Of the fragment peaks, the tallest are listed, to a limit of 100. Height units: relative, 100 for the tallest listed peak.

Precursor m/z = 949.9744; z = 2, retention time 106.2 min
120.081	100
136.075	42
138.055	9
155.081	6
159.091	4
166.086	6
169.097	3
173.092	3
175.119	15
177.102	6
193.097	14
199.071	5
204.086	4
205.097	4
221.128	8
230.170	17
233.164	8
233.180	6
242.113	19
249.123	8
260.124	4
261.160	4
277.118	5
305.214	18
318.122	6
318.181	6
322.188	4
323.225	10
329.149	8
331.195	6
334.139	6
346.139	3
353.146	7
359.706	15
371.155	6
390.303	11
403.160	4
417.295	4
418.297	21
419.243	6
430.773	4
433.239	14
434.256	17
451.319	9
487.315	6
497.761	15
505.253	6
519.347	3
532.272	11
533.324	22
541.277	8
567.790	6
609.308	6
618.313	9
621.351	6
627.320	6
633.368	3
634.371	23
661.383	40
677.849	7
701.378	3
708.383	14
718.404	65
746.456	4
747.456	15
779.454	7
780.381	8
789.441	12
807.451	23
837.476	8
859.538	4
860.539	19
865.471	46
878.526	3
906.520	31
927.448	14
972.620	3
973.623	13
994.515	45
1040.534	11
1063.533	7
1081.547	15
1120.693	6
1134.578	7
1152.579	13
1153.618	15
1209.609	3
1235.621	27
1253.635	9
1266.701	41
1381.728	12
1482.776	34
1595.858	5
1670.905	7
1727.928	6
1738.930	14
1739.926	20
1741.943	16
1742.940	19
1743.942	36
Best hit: (+304.21)-EVQGFESATFLGYF [99%]
Modified residues: a TMTpro tag on the N-terminus
Molecular formula: C84[13C]7H128N16[15N]2O26
Mass error: -4.2 ppm
Intensity explained: 40%
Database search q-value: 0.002
Specificity: one end was not made by the enzyme
Residues whose order the peaks leave open: F10-G12
Fragment annotation:
| m/z | ion |
|---|---|
| 120.081 | immonium F |
| 718.404 | b4 |
| 865.471 | b5 |
| 994.515 | b6 |
| 136.075 | immonium Y |
| 661.383 | b3 |
| 1235.621 | b9-H2O |
| 533.324 | b2 |
| 242.113 | internal-SAT-H2O |
| 305.214 | intact tag |
| 434.256 | b1 |
| 1081.547 | b7 |
| 1152.579 | b8 |
| 1253.635 | b9 |
| 837.476 | a5 |
| 329.149 | y2 |
| 1063.533 | b7-H2O |
| 1134.578 | b8-H2O |
| 334.139 | internal-GFE |
| 166.086 | y1 |
| 318.181 | internal-FLG |
| 260.124 | internal-SAT |
| 701.378 | b4-NH3 |

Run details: Organism of origin: Homo sapiens. The protein sample was treated with trypsin for digestion. The instrument was Orbitrap Exploris 480, and the fragmentation method was HCD.